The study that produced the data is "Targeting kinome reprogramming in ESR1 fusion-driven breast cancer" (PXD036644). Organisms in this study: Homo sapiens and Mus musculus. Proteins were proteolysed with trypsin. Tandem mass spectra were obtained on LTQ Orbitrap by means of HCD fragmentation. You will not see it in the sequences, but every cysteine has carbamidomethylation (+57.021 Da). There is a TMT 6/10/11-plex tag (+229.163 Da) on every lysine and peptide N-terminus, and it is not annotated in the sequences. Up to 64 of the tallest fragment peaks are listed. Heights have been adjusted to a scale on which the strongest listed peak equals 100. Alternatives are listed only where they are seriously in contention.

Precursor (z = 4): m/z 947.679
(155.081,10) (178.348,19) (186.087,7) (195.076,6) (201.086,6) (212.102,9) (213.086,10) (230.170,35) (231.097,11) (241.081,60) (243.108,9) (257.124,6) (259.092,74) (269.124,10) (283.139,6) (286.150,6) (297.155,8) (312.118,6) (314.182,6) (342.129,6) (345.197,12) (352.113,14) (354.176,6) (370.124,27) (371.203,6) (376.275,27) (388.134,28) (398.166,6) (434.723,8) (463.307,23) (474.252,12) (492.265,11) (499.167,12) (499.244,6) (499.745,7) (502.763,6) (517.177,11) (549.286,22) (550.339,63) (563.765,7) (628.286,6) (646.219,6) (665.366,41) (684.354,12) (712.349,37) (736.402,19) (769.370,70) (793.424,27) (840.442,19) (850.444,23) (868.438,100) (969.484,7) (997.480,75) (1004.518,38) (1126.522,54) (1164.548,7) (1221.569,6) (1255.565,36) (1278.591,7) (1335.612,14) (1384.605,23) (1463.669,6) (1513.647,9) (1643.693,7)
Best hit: DFGYGVEEEEEEAAAAGGGVGAGAGGGCGPGGADSSK (99%)
Calculated monoisotopic mass: 3786.6957 Da
Taxon: Homo sapiens
Neutral mass: 3786.687 Da
Peak identities: y1 376.275, y2 463.307, y3 550.339, y4 665.366, y5 736.402, y6 793.424, y7 850.444, y8++ 474.252, y9 1004.518, y9++ 502.763, y10 1164.548, y11 1221.569, y12 1278.591, y13 1335.612, y15 1463.669, b1 345.197, b2 492.265, b3 549.286, b4 712.349, b5 769.370, b6 868.438, b7 997.480, b8 1126.522, b9 1255.565, b10 1384.605, b11 1513.647, a4 684.354, a6 840.442, a7 969.484, int GP 155.081, int AGG 186.087, int EA 201.086, int GPG 212.102, int EE-CO 231.097, int EE-H2O 241.081, int AGGG 243.108, int AAGG 257.124, int EE 259.092, int GPGG 269.124, int PGGA 283.139, int EEE-H2O 370.124, int EEE 388.134, int PGGAD 398.166, int EEEE 517.177, tag ion 230.170